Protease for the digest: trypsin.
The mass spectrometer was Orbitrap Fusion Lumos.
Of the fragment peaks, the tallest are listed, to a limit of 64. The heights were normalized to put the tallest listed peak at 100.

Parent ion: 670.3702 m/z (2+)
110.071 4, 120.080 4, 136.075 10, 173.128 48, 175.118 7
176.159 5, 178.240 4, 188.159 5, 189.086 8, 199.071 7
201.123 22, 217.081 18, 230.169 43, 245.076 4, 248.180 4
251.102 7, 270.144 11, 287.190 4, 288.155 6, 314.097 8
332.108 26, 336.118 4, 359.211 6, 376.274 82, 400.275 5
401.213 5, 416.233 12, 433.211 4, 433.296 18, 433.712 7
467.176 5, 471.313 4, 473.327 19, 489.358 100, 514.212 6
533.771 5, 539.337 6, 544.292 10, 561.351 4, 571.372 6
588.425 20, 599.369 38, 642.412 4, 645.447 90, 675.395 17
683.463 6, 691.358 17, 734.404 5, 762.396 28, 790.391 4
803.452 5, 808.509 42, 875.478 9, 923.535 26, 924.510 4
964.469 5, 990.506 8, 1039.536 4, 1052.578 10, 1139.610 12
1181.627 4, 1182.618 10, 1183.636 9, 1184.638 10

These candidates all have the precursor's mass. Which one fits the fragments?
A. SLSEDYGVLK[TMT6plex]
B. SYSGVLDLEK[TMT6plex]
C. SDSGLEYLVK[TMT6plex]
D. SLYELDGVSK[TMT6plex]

A; SLSEDYGVLK[TMT6plex].

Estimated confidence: 99%
Matched peaks: y2 at 489.358 | y4 at 645.447 | y1 at 376.274 | a2 at 173.128 | cleaved tag at 230.169 | y5 at 808.509 | y6 at 923.535 | int. SED at 332.108 | b2 at 201.123 | y3 at 588.425 | int. SE at 217.081 | y8 at 1139.610 | b3-H2O at 270.144 | y7 at 1052.578 | imm. Y at 136.075 | int. SE-CO at 189.086 | int. SED-H2O at 314.097 | int. SE-H2O at 199.071 | b5-H2O at 514.212 | b3 at 288.155 | int. DYG at 336.118 | int. ED at 245.076